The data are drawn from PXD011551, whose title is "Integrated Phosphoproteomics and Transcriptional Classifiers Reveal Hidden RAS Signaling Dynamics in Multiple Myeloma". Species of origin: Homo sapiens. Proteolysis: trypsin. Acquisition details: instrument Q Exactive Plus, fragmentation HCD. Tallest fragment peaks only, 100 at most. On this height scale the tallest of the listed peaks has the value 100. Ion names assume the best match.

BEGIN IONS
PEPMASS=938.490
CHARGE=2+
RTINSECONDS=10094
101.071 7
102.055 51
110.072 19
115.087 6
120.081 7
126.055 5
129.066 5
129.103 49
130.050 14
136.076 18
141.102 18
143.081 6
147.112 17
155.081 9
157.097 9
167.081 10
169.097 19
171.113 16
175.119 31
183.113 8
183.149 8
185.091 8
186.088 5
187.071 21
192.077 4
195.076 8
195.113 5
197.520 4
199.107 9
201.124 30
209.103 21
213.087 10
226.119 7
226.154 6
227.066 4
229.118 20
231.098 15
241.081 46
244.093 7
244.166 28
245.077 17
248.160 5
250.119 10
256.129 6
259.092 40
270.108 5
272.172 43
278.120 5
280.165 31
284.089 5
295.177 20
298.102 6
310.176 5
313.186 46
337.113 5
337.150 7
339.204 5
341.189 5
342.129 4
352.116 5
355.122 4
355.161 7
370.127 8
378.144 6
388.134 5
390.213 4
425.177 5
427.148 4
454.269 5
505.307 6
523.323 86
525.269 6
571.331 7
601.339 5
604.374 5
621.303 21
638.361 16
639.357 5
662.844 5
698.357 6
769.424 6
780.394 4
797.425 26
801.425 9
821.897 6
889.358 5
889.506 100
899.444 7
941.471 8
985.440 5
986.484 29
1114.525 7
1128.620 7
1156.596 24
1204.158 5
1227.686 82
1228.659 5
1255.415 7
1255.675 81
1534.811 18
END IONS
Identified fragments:
mz,ion
147.11,y1
244.17,y2
621.30,y5
341.19,b3
698.36,b6
797.43,b7
1255.68,b11
129.10,y1-H2O
226.15,y2-H2O
313.19,y3-H3PO4
523.32,y5-H3PO4
801.43,y7-H2O
780.39,b7-NH3
769.42,a7
1227.69,a11
889.51,prec-H3PO4 2+
378.14,internal PLS(+79.97)
101.07,immonium Q
136.08,immonium Y
First choice: RSPQQTVPYVVPLS(+79.97)PK [very strong, 99%]
Chemical formula: C82H135N22O26P | Cleavages seen: 6 of 15 | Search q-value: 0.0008 | Protein's organism: Homo sapiens | Precursor neutral mass: 1874.965 Da | Order not shown by the fragments: R1-P3, Q4-T6, P8-V11, P12-S14